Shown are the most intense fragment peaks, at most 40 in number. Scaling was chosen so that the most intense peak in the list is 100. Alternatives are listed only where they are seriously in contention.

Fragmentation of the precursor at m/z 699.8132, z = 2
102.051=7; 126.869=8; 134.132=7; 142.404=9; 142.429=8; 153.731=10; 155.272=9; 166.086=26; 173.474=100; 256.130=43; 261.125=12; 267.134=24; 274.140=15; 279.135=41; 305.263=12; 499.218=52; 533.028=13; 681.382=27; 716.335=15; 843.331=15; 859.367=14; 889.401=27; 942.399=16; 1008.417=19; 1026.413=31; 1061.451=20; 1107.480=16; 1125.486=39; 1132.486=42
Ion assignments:
166.086: y1
267.134: y2
1026.413: y9
1125.486: y10
274.140: b3
889.401: b8
1061.451: b10
1132.486: b11
1107.480: y10-H2O
256.130: b3-H2O
Possible identities:
* SSVVESHYGDATF (prob. 99%)
Mods: none
Formula: C61H87N15O23
Calculated monoisotopic mass: 1397.6099 Da
Mass error: +1.4 ppm
Matched intensity: 42%
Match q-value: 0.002
Protein match: Acetyl-CoA/biotin carboxylase (cut6, B6K3W9)
Protein positions: 1076-1088
Organism: Schizosaccharomyces japonicus
Termini: one end was not made by the enzyme
Order not fixed by the main ion series: S1-V3, E5-Y8, G9-D10

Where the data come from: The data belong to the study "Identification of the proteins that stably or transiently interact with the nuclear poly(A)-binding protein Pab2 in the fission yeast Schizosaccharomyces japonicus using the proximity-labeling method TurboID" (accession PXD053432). Sample origin: Schizosaccharomyces japonicus. Sample conditions: material: vegetative cells; genotype: parental strain (untagged); treatment: no bait (parental control); extract: streptavidin enrichment of biotinylated proteins. Digestion protease: trypsin. The peptide ions were fragmented by HCD; the mass spectrometer was Orbitrap Fusion.